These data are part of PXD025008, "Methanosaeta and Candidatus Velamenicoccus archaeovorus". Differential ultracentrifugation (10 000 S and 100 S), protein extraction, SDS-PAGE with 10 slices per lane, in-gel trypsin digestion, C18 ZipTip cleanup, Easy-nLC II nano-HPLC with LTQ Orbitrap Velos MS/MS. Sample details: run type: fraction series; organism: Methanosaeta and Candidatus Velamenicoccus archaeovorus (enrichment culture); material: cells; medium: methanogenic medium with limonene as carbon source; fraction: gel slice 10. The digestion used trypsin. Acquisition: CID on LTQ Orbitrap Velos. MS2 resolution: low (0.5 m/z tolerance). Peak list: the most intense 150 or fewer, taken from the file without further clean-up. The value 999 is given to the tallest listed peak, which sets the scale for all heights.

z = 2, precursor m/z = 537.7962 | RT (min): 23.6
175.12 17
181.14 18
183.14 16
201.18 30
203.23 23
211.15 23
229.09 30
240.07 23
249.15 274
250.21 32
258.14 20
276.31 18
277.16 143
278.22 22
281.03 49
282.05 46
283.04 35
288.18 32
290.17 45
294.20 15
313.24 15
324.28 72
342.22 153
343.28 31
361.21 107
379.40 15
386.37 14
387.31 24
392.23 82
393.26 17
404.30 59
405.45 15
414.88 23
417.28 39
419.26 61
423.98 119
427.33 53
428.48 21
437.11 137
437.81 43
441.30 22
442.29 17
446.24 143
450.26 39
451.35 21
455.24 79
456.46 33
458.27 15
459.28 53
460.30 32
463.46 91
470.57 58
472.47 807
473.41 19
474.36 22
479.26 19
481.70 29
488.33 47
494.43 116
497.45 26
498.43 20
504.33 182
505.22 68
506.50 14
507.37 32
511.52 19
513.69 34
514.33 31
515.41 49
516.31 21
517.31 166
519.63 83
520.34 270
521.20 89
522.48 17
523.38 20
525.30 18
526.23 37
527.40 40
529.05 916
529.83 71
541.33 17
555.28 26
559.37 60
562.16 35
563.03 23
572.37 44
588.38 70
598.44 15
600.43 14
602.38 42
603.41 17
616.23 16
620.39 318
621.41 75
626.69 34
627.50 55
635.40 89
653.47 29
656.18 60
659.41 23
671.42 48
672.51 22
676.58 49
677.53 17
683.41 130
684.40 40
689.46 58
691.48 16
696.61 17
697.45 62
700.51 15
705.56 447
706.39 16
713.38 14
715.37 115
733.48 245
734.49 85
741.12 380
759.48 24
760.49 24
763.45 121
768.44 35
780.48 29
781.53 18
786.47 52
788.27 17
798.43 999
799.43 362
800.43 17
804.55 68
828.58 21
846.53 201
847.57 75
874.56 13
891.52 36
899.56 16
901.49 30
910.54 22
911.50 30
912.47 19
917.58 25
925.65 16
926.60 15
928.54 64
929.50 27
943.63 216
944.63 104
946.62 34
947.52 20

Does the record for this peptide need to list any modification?
None.

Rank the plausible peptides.
MPLLSEKEK
Reliability: firm, 99%

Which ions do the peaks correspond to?
| m/z | ion |
|---|---|
| 529.05 | prec-H2O^2 |
| 472.47 | y8^2 |
| 620.39 | y5 |
| 733.48 | y6 |
| 943.63 | y8 |
| 846.53 | y7 |
| 342.22 | b3 |
| 423.98 | y7^2 |
| 715.37 | y6-H2O |
| 944.63 | y8 isotope |
| 463.46 | y8-H2O^2 |
| 734.49 | y6 isotope |
| 455.24 | b4 |
| 621.41 | y5 isotope |
| 847.57 | y7 isotope |
| 324.28 | b3-H2O |
| 928.54 | b8 |
| 404.30 | y3 |
| 671.42 | b6 |
| 602.38 | y5-H2O |
| 201.18 | a2 |
| 229.09 | b2 |
| 911.50 | b8-NH3 |
| 653.47 | b6-H2O |
| 929.50 | b8 isotope |
| 387.31 | y3-NH3 |
| 211.15 | b2-H2O |
| 910.54 | b8-H2O |
| 672.51 | b6 isotope |
| 912.47 | b8-NH3 isotope |
| 603.41 | y5-H2O isotope |
| 405.45 | y3 isotope |

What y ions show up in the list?
y3, y5, y6, y7 and y8.

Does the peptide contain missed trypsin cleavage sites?
No cut occurred after K7, so the count is 1.

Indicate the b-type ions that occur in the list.
b2, b3, b4, b6 and b8.